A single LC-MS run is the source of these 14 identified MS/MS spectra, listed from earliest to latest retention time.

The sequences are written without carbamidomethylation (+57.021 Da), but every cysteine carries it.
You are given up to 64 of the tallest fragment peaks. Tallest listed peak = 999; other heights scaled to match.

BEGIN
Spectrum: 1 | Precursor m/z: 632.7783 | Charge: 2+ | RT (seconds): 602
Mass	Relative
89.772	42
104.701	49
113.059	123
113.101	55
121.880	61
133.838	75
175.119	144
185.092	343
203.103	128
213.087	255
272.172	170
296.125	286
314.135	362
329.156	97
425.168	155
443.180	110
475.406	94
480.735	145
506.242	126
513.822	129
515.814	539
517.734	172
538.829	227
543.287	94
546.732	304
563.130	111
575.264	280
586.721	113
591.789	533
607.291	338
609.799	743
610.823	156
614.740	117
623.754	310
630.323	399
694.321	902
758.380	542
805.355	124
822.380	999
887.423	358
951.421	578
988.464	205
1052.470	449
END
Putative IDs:
1. DPTEQSTSM[Oxidation]PR | 99%
Elemental formula: C49H81N15O22S
Calculated mass: 1263.5401 Da
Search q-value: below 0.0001
Species: Toxoplasma gondii
Assignments: 822.380 y7, 694.321 y6, 951.421 y8, 758.380 y7-CH4SO, 1052.470 y9, 630.323 y6-CH4SO, 314.135 b3, 887.423 y8-CH4SO, 185.092 a2, 607.291 y5, 296.125 b3-H2O, 575.264 y10^2, 213.087 b2, 517.734 y9-H2O^2, 272.172 y2, 425.168 b4-H2O, 175.119 y1, 506.242 y4, 805.355 y7-NH3, 443.180 b4, 543.287 y5-CH4SO

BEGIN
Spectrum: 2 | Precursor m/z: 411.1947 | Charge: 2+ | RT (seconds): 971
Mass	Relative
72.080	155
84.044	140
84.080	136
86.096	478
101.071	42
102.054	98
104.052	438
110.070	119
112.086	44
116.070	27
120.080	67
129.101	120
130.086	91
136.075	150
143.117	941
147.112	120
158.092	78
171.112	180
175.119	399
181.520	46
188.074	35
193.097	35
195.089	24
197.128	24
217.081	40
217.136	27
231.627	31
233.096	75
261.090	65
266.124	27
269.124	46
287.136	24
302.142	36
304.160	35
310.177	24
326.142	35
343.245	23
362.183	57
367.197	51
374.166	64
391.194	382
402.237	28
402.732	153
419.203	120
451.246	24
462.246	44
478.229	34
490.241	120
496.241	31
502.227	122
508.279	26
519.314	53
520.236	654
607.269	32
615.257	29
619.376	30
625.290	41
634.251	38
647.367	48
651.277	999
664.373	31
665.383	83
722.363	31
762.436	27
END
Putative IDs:
1. GLMESER | 99%
Elemental formula: C32H56N10O13S
Calculated mass: 820.3749 Da
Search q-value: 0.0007
Assignments: 651.277 y5, 143.117 a2, 520.236 y4, 86.096 L/I immonium, 104.052 M immonium, 175.119 y1, 391.194 y3, 171.112 b2, 84.044 E-H2O immonium, 502.227 y4-H2O, 102.054 E immonium, 158.092 y1-NH3, 233.096 int ME-CO, 261.090 int ME, 374.166 y3-NH3, 112.086 R-NH3 immonium, 217.081 int ES, 634.251 y5-NH3, 326.142 y5^2, 304.160 y2, 287.136 y2-NH3

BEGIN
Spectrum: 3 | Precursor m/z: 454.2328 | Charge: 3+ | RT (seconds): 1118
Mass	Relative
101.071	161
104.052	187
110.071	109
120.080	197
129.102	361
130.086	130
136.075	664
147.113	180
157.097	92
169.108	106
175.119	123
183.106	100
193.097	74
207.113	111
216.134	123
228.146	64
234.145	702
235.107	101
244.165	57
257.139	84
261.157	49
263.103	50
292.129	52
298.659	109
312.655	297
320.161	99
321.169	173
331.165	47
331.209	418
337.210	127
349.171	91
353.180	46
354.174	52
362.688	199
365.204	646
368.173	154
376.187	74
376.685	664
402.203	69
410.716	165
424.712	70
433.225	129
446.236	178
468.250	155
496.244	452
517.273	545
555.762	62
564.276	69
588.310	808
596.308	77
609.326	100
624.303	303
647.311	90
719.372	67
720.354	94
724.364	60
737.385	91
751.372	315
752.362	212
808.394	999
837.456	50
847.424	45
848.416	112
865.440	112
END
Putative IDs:
1. RAHMQQLFDSK | 99%
Elemental formula: C58H93N19O17S
Calculated mass: 1359.6718 Da
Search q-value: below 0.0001
Species: Toxoplasma gondii
Assignments: 234.145 y2, 376.685 b6^2, 365.204 b3, 496.244 b4, 129.102 y1-H2O, 624.303 b5, 312.655 b5^2, 752.362 b6, 120.080 F immonium, 104.052 M immonium, 147.113 y1, 101.071 Q immonium, 468.250 a4, 368.173 b6-NH3^2, 130.086 y1-NH3, 433.225 b7^2, 337.210 a3, 216.134 y2-H2O, 865.440 b7, 848.416 b7-NH3, 110.071 H immonium, 235.107 int FD-CO, 183.106 b3^2, 609.326 y5, 720.354 y6-NH3, 737.385 y6, 349.171 y3, 596.308 a5, 376.187 int LFD, 424.712 b7-NH3^2, 564.276 b9^2, 719.372 y6-H2O, 228.146 b2, 555.762 b9-NH3^2, 724.364 a6, 263.103 int FD, 837.456 a7, 261.157 int LF, 331.165 y3-H2O
Probably mixed in: VGYAADGVR/2 at m/z 454.23, with 157.097 b2, 175.119 y1, 320.161 b3, 331.209 y3, 446.236 y4, 517.273 y5, 588.310 y6, 751.372 y7, 808.394 y8

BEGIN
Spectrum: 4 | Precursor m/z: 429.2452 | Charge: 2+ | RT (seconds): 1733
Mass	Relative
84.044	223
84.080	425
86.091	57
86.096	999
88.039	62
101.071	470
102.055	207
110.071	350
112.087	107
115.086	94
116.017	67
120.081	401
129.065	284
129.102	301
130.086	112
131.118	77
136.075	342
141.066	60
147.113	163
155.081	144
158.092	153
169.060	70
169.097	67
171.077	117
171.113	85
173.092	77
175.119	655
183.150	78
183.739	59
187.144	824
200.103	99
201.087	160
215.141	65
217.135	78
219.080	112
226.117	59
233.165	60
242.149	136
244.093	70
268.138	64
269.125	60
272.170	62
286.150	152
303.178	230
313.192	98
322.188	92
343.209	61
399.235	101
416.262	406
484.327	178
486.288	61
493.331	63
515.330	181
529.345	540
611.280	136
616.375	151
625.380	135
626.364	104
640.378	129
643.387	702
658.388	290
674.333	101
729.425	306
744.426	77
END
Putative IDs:
1. GAAELLQR | 99%
Elemental formula: C36H64N12O12
Calculated mass: 856.4767 Da
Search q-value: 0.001
Species: Toxoplasma gondii
Assignments: 86.096 L/I immonium, 175.119 y1, 529.345 y4, 101.071 a2, 416.262 y3, 729.425 y6, 658.388 y5, 129.065 b2, 303.178 y2, 84.044 E-H2O immonium, 102.055 E immonium, 158.092 y1-NH3, 286.150 y2-NH3, 640.378 y5-H2O, 112.087 R-NH3 immonium, 399.235 y3-NH3, 200.103 b3

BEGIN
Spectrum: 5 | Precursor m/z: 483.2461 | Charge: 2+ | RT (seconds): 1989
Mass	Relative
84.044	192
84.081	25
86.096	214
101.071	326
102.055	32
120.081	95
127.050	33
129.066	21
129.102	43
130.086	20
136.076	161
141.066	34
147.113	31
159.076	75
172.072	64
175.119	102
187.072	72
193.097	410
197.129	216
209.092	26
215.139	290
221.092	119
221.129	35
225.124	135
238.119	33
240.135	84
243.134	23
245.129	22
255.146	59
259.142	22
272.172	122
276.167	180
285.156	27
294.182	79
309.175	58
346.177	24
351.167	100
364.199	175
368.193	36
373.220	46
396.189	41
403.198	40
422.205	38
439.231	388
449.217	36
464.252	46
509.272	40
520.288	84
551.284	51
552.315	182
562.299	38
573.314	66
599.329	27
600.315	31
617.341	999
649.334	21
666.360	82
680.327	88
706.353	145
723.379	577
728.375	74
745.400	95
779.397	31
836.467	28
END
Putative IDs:
1. GYQPFTPR | 99%
Elemental formula: C45H64N12O12
Calculated mass: 964.4767 Da
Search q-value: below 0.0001
Species: Toxoplasma gondii
Assignments: 617.341 y5, 193.097 a2, 101.071 Q immonium, 84.044 Q-NH3 immonium, 364.199 y6-H2O^2, 136.076 Y immonium, 272.172 y2, 221.092 b2, 175.119 y1, 120.081 F immonium, 745.400 y6, 520.288 y4, 728.375 y6-NH3, 255.146 y2-NH3, 309.175 y5^2, 373.220 y3, 600.315 y5-NH3, 599.329 y5-H2O, 346.177 int PFT

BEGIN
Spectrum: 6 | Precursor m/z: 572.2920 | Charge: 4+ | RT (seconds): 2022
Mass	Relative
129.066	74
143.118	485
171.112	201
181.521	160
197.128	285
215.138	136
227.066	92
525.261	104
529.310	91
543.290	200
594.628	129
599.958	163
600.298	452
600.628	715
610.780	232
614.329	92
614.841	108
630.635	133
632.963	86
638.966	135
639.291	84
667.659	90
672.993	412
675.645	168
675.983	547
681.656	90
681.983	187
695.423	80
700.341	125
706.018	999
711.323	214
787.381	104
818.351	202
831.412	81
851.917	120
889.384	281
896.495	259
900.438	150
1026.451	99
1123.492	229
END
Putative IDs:
1. AVVQRPTLGSGPPHACDSPSPR | 90%
Elemental formula: C96H156N32O31S
Calculated mass: 2285.1335 Da
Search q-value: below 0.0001
Species: Toxoplasma gondii
Assignments: 706.018 y20^3, 143.118 a2, 672.993 y19^3, 197.128 int TL-H2O, 889.384 y8, 610.780 y11^2, 1123.492 y10, 711.323 y14^2, 818.351 y7, 171.112 b2, 543.290 y5, 215.138 int TL, 1026.451 y9, 639.291 y12^2

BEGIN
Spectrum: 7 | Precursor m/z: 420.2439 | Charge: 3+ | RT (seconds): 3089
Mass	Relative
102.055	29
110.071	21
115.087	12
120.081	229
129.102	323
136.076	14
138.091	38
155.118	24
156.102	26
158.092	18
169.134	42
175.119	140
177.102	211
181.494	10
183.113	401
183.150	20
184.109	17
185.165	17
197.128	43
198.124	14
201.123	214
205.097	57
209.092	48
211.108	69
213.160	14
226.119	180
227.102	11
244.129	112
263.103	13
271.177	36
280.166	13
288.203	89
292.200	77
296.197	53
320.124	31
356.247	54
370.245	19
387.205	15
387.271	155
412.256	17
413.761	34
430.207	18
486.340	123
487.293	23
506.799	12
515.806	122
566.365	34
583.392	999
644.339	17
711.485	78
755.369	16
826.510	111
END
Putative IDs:
1. EVGFDKPVVLR | 99%
Elemental formula: C58H95N15O16
Calculated mass: 1257.7081 Da
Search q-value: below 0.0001
Species: Toxoplasma gondii
Assignments: 583.392 y5, 120.081 F immonium, 201.123 a2, 177.102 int GF-CO, 387.271 y3, 175.119 y1, 486.340 y4, 515.806 y9^2, 244.129 int DK, 826.510 y7, 288.203 y2, 711.485 y6, 292.200 y5^2, 211.108 b2-H2O, 205.097 int GF, 356.247 y6^2, 296.197 int PVV, 197.128 int PV, 169.134 int PV-CO, 271.177 y2-NH3, 413.761 y7^2, 566.365 y5-NH3, 320.124 int GFD, 102.055 a1, 487.293 y8^2, 370.245 y3-NH3, 158.092 y1-NH3, 185.165 int VL-CO, 755.369 b7-H2O, 213.160 int VL, 263.103 int FD, 506.799 y9-H2O^2

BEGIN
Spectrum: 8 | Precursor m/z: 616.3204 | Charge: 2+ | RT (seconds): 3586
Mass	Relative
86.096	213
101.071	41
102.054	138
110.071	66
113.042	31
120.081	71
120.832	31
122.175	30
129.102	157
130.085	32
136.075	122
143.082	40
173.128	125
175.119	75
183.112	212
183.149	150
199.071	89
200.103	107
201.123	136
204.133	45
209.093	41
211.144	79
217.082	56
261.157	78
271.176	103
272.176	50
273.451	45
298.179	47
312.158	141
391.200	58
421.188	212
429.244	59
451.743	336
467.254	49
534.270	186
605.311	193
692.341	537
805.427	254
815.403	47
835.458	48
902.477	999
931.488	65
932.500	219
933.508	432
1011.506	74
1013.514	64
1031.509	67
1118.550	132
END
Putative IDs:
1. LSEPLSALCGGK | 99%
Elemental formula: C52H90N14O18S
Calculated mass: 1230.6278 Da
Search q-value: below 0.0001
Species: Toxoplasma gondii
Assignments: 902.477 y9, 692.341 y7, 451.743 y9^2, 805.427 y8, 86.096 L/I immonium, 421.188 y4, 183.112 b2-H2O, 605.311 y6, 534.270 y5, 129.102 y1-H2O, 183.149 int PL-CO, 312.158 b3-H2O, 102.054 E immonium, 201.123 b2, 1118.550 y11, 173.128 a2, 199.071 int SE-H2O, 211.144 int PL, 261.157 y3, 1031.509 y10, 1013.514 y10-H2O, 217.082 int SE, 298.179 int PLS, 204.133 y2, 130.085 y1-NH3

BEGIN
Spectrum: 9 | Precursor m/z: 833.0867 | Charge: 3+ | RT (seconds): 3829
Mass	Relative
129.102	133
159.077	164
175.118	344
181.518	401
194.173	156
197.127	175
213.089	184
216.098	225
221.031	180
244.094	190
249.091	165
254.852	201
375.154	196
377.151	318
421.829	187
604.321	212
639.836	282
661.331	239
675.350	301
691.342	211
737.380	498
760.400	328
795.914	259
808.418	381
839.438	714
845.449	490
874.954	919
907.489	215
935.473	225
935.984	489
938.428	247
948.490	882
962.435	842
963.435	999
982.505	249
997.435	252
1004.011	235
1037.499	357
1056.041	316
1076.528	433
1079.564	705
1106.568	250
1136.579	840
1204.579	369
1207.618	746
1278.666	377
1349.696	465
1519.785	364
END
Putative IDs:
1. VGTESQFASAGLAAAGPHGEASVAVGR | 99%
Elemental formula: C106H169N33O37
Calculated mass: 2496.2357 Da
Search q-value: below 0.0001
Species: Toxoplasma gondii
Assignments: 874.954 y20^2, 948.490 y21^2, 1136.579 y12, 1207.618 y13, 839.438 y19^2, 1079.564 y11, 845.449 y9, 1349.696 y15, 1278.666 y14, 1519.785 y17, 175.118 y1, 760.400 y17^2, 1056.041 y23^2, 675.350 y15^2, 639.836 y14^2, 795.914 y18^2, 982.505 y10, 1004.011 y22-NH3^2, 216.098 int SQ, 604.321 y13^2, 375.154 int GTES, 159.077 int GT, 129.102 a2

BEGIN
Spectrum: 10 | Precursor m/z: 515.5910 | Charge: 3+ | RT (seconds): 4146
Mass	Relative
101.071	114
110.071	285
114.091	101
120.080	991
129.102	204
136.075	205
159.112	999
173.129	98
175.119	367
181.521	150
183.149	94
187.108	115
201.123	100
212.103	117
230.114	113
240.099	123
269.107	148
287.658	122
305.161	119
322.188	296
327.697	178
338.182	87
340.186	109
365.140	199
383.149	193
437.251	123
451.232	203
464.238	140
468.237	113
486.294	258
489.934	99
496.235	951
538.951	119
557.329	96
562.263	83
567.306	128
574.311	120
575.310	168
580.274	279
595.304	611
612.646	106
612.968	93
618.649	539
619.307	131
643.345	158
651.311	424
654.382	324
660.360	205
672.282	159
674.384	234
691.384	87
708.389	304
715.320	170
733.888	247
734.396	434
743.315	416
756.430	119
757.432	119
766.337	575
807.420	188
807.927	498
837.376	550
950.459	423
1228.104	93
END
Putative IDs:
1. HMNIVLADAEEFR | 99%
Elemental formula: C67H105N19O21S
Calculated mass: 1543.7453 Da
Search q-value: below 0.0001
Species: Toxoplasma gondii
Assignments: 120.080 F immonium, 496.235 b4, 595.304 b5, 766.337 y6, 837.376 y7, 651.311 y5, 950.459 y8, 175.119 y1, 708.389 b6, 322.188 y2, 110.071 H immonium, 580.274 y4, 451.232 y3, 365.140 b3-H2O, 383.149 b3, 269.107 b2, 567.306 a5, 305.161 y2-NH3, 468.237 a4, 562.263 y4-H2O

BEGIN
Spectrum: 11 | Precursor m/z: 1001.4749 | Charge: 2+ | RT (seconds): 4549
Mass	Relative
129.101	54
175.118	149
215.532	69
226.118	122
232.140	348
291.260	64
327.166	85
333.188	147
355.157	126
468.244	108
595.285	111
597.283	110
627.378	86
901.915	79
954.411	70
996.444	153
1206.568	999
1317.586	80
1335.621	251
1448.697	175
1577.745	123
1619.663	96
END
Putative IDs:
1. AGAPGAELEPLSQADFDSAR | 90%
Elemental formula: C85H132N24O32
Calculated mass: 2000.9439 Da
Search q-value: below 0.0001
Species: Toxoplasma gondii
Assignments: 1206.568 y11, 1335.621 y12, 1448.697 y13, 996.444 y9, 175.118 y1, 333.188 y3, 1577.745 y14, 226.118 int GAP, 595.285 y5, 468.244 int PGAEL, 1317.586 y12-H2O, 901.915 y17^2

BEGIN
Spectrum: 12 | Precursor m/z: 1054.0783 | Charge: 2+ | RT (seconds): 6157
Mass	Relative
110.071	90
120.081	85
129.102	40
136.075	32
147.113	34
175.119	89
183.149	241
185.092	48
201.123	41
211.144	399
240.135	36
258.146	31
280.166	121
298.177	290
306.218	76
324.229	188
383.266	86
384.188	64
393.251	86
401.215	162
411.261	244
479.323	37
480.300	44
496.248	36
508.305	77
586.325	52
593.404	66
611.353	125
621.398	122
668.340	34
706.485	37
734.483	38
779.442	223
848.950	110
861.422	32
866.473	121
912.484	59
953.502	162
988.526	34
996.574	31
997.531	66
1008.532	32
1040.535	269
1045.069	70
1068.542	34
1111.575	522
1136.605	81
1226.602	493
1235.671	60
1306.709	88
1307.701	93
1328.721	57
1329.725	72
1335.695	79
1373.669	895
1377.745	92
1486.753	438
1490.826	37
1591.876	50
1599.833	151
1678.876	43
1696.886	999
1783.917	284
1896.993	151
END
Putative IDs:
1. LPLSPLLFDASSSPAPLPER | 99%
Elemental formula: C97H155N23O29
Calculated mass: 2106.1361 Da
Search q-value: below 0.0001
Species: Toxoplasma gondii
Assignments: 1696.886 y16, 1373.669 y13, 1111.575 y11, 1226.602 y12, 1486.753 y14, 211.144 b2, 298.177 int PLS, 1783.917 y17, 1040.535 y10, 411.261 b4, 183.149 a2, 779.442 y7, 324.229 b3, 401.215 y3, 953.502 y9, 1896.993 y18, 1599.833 y15, 611.353 y5, 621.398 b6, 866.473 y8, 280.166 int PLS-H2O, 848.950 y16^2, 175.119 y1, 383.266 a4, 393.251 b4-H2O, 120.081 F immonium, 508.305 b5, 306.218 b3-H2O, 1329.725 b13+i, 1045.069 precursor-H2O^2, 997.531 y19^2, 593.404 a6, 384.188 y3-NH3, 1328.721 b13, 586.325 int PLLFD, 185.092 int SP, 1678.876 y16-H2O, 201.123 int LS, 734.483 b7, 706.485 a7, 988.526 y19-H2O^2, 996.574 b9

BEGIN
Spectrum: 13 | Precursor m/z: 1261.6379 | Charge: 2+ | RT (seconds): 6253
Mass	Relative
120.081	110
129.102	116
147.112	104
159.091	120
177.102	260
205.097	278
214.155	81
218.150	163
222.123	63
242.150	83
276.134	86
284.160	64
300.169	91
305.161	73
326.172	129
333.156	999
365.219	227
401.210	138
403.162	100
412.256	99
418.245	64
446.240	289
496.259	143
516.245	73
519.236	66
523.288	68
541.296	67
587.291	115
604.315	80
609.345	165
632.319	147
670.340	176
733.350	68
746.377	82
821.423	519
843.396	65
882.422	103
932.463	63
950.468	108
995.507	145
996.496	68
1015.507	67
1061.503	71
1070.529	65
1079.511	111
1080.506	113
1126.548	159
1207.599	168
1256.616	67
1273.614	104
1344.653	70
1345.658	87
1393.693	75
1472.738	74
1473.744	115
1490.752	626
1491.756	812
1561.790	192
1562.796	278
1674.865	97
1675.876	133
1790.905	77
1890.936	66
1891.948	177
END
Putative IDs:
1. GFQIWTDLAPSVKEEPDLMFAK | 99%
Elemental formula: C117H176N26O34S
Calculated mass: 2521.2563 Da
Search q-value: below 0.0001
Assignments: 333.156 b3, 1491.756 y13+i, 1490.752 y13, 821.423 y7, 446.240 b4, 205.097 b2, 1562.796 y14+i, 177.102 a2, 365.219 y3, 1561.790 y14, 670.340 int PSVKEE, 1207.599 y10, 609.345 y5, 218.150 y2, 632.319 b5, 496.259 y4, 1675.876 y15+i, 326.172 int PDL, 159.091 W immonium, 129.102 y1-H2O, 1473.744 y13-H2O+i, 1080.506 y9+i, 1079.511 y9, 120.081 F immonium, 950.468 y8, 147.112 y1, 403.162 int WTD, 412.256 int PSVK, 1674.865 y15, 300.169 int IW, 276.134 int FQ, 242.150 int QI, 214.155 int QI-CO, 1393.693 y12, 1472.738 y13-H2O, 516.245 int IWTD, 305.161 a3, 1061.503 y9-H2O, 541.296 int PSVKE, 1890.936 y17, 1070.529 b19-H2O^2, 418.245 a4, 284.160 int PSV, 932.463 y8-H2O

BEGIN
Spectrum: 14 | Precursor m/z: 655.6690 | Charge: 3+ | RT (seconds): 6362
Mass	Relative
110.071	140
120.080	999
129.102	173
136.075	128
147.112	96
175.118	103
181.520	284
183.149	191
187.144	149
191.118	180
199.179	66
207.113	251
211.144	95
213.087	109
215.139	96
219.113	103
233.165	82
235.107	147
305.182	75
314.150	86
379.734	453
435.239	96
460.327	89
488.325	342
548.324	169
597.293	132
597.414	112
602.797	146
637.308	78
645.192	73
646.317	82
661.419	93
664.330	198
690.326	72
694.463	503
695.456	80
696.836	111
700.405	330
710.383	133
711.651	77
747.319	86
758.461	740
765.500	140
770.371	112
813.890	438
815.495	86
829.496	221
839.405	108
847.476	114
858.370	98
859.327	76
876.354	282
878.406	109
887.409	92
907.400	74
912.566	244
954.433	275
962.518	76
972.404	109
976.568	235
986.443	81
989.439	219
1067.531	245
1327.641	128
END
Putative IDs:
1. TLGSCNNELFAPLLM[Oxidation]LR | 99%
Elemental formula: C85H141N23O26S2
Calculated mass: 1963.9860 Da
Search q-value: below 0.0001
Species: Toxoplasma gondii
Assignments: 120.080 F immonium, 758.461 y6, 694.463 y6-CH4SO, 379.734 y6^2, 876.354 b8, 912.566 y8-CH4SO, 976.568 y8, 829.496 y7, 989.439 b9, 548.324 y4, 187.144 a2, 765.500 y7-CH4SO, 597.414 y5-CH4SO, 972.404 b9-NH3, 175.118 y1, 435.239 y3, 215.139 b2, 859.327 b8-NH3

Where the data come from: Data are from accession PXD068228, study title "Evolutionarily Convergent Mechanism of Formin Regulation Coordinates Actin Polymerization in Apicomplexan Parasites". This one is from Toxoplasma gondii ME49. Sample conditions: strain: ME49; extract: in-gel tryptic digest. The proteins had been digested by trypsin. The data come from Orbitrap Eclipse.